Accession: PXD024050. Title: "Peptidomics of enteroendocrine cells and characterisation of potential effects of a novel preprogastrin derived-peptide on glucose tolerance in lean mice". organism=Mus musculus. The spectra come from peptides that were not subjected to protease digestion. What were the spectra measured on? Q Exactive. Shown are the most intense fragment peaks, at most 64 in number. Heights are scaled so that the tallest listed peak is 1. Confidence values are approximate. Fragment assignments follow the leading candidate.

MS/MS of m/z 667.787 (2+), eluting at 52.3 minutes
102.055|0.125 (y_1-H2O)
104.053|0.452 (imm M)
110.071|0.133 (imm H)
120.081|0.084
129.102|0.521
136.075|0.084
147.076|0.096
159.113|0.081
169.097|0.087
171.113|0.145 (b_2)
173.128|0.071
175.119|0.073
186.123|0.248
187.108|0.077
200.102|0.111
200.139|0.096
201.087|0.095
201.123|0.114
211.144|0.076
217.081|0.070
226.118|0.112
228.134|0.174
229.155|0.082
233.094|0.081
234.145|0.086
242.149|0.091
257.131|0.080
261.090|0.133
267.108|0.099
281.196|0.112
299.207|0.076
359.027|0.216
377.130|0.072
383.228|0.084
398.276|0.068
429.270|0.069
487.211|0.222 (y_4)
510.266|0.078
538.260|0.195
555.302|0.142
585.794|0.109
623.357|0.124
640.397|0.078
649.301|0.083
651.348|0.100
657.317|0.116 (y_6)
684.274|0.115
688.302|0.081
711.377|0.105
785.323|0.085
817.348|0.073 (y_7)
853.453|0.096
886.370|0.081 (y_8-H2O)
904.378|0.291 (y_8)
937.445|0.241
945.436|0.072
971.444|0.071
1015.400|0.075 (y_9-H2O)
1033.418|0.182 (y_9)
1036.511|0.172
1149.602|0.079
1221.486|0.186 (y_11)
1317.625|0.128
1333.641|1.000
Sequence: LGMESC[Carbamidomethyl]GIHETT
Certainty: 0.99
Modified residues: carbamidomethylation on C6
Formula: C53H87N15O21S2
Intensity explained: 23%
Neutral mass: 1333.559 Da